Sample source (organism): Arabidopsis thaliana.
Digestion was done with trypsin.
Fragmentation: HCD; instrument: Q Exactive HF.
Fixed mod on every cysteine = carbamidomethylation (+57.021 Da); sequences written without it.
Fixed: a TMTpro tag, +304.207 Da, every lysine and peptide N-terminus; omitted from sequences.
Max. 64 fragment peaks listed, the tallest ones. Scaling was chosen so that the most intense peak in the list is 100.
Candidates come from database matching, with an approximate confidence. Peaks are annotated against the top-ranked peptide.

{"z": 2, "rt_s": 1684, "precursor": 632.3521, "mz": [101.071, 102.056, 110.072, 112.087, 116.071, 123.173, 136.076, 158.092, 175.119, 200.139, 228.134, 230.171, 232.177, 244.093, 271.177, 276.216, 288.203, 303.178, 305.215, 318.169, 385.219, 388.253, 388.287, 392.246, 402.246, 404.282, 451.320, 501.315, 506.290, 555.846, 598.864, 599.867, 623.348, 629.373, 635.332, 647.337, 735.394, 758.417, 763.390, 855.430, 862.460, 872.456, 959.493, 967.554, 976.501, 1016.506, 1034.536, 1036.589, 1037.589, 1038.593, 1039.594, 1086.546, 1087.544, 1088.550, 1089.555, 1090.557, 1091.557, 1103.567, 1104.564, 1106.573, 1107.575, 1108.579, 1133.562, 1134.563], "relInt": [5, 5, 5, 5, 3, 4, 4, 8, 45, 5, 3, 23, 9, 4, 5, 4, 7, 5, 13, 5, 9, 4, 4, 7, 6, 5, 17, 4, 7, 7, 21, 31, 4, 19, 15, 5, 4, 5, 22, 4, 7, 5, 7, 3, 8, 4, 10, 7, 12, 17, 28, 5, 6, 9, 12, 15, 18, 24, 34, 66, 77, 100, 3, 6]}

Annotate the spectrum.
175.119 y1+ | 288.203 y2+ | 402.246 y3+ | 501.315 y4+ | 629.373 y5+ | 758.417 y6+ | 872.456 y7+ | 392.246 b1+ | 506.290 b2+ | 635.332 b3+ | 763.390 b4+ | 862.460 b5+ | 976.501 b6+ | 158.092 y1-NH3+ | 271.177 y2-NH3+ | 385.219 y3-NH3+ | 855.430 y7-NH3+ | 735.394 a4+ | 623.348 p-H2O++ | 101.071 imm. Q | 102.056 imm. E | 112.087 imm. R-NH3 | 305.215 tag ion

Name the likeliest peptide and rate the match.
SNEQVNLR 99%